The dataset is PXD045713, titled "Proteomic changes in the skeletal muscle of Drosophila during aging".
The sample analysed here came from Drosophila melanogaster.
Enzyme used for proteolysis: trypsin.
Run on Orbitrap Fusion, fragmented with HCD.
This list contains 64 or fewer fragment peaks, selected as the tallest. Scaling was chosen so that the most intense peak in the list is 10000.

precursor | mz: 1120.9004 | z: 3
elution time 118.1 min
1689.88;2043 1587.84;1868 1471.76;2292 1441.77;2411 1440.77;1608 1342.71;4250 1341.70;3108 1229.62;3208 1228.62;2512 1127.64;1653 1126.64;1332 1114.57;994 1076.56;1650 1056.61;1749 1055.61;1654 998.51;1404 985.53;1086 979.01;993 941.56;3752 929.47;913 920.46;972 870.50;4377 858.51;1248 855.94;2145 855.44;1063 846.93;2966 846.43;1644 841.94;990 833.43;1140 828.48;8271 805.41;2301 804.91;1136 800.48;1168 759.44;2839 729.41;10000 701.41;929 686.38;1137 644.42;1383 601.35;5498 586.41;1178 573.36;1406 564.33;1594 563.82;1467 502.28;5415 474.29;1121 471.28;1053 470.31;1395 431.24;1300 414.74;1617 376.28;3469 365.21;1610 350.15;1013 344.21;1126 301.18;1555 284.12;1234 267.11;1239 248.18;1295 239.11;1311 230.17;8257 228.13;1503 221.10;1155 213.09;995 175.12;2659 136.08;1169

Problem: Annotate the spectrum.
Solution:
m/z 175.12: y1 +R
m/z 344.21: b2 +(+229.16)-GG
m/z 431.24: b3 +S
m/z 502.28: b4 +A
m/z 601.35: b5 +V
m/z 729.41: b6 +Q
m/z 828.48: b7 +V
m/z 941.56: b8 +I
m/z 1055.61: b9 +N
m/z 1126.64: b10 +A
m/z 1342.71: b12 +SE
m/z 1471.76: b13 +E
m/z 804.91: b14++ +H
m/z 855.44: b15++ +T
m/z 470.31: y4-CH4SO
m/z 686.38: y6-CH4SO
m/z 870.50: y8-CH4SO
m/z 985.53: y9-CH4SO
m/z 1114.57: y10-CH4SO
m/z 1228.62: y11-CH4SO
m/z 1341.70: y12-CH4SO
m/z 1440.77: y13-CH4SO
m/z 1587.84: y14-CH4SO
m/z 920.46: b16-NH3++
m/z 474.29: a4
m/z 573.36: a5
m/z 701.41: a6
m/z 800.48: a7
m/z 230.17: cleaved tag
m/z 855.94: b15++ isotope
m/z 1056.61: b9 isotope
m/z 1127.64: b10 isotope
m/z 1229.62: y11-CH4SO isotope
m/z 1441.77: y13-CH4SO isotope

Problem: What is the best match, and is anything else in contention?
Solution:
1) (+229.16)-GGSAVQVINASEEHTFVLNEDALSEVLM(+15.99)R (very strong, 99%)

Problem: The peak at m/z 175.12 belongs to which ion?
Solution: m/z 175.12 is y1: the last residue (R), charge 1+.

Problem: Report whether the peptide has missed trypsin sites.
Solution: None were missed.

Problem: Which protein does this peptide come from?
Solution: Atlastin (atl, Q9VC57), residues 2 to 30.

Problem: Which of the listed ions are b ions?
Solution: b2, b3, b4, b5, b6, b7, b8, b9, b10, b12, b13, b14 and b15.